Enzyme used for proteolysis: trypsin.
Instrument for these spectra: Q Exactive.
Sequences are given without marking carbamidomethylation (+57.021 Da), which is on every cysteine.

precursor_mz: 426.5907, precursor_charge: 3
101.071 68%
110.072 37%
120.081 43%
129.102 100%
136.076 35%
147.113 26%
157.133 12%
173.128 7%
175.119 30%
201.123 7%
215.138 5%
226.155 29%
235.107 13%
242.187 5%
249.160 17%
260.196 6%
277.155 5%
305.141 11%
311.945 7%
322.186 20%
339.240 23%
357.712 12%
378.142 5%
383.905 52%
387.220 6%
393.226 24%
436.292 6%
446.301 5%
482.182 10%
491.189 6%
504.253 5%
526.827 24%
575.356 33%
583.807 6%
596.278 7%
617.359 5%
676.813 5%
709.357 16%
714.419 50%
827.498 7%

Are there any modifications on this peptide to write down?
Nope.

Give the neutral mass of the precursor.
First m/z − 1.00728, then × 3: 1276.750 Da.

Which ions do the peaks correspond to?
- a2, 101.071
- y1-18, 129.102
- y1, 147.113
- y4-17^2+, 215.138
- y2-18, 242.187
- y2, 260.196
- PKI internal, 339.240
- y7^2+, 357.712
- y11^3+, 383.905
- PPKI internal, 436.292
- y4, 446.301
- y10^2+, 526.827
- y11^2+, 575.356
- y6, 617.359
- y7, 714.419
- y8, 827.498

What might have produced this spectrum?
GAPPKIPGNSVLK
How sure: 99%
Other candidates: -